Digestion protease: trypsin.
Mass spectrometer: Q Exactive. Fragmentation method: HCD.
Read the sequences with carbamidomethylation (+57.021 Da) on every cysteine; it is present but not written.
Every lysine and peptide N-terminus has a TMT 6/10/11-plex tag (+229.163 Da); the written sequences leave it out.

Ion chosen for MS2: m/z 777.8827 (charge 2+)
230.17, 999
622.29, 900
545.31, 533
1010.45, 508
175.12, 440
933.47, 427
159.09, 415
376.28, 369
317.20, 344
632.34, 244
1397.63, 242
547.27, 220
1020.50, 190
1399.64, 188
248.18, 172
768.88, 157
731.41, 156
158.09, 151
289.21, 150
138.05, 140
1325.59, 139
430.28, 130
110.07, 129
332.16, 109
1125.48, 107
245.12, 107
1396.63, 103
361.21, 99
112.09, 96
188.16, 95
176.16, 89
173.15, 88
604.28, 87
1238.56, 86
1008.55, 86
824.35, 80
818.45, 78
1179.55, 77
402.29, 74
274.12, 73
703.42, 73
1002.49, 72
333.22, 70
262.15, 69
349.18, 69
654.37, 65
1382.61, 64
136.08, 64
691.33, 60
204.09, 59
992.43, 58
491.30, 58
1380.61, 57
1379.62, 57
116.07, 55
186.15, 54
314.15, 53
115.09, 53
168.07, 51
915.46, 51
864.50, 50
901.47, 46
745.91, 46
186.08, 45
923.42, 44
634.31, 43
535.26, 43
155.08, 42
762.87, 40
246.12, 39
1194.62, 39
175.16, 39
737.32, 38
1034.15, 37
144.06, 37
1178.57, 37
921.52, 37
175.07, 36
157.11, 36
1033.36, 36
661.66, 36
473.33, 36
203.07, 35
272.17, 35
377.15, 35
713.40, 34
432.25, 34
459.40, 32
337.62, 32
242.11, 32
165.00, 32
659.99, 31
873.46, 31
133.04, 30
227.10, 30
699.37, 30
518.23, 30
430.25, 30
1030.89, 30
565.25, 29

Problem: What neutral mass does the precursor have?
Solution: The neutral mass is 1553.751 Da, from (m/z − 1.00728) × 2.

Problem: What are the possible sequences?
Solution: SLDSVSDSWSSR (almost certain, 99%)

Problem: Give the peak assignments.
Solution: 175.12 [y1], 262.15 [y2], 349.18 [y3], 535.26 [y4], 622.29 [y5], 737.32 [y6], 824.35 [y7], 923.42 [y8], 1010.45 [y9], 1125.48 [y10], 1238.56 [y11], 317.20 [b1], 430.28 [b2], 545.31 [b3], 632.34 [b4], 731.41 [b5], 818.45 [b6], 933.47 [b7], 1020.50 [b8], 157.11 [y1-H2O], 158.09 [y1-NH3], 245.12 [y2-NH3], 332.16 [y3-NH3], 518.23 [y4-NH3], 604.28 [y5-H2O], 713.40 [b5-H2O], 915.46 [b7-H2O], 1002.49 [b8-H2O], 289.21 [a1], 402.29 [a2], 703.42 [a5], 768.88 [prec-H2O²⁺], 175.07 [SS internal], 203.07 [DS internal], 246.12 [SW-CO internal], 274.12 [SW internal], 112.09 [imm. R-NH3], 159.09 [imm. W], 230.17 [whole tag]

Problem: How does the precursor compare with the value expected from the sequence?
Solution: Calc. m/z 777.8835, error -1.0 ppm.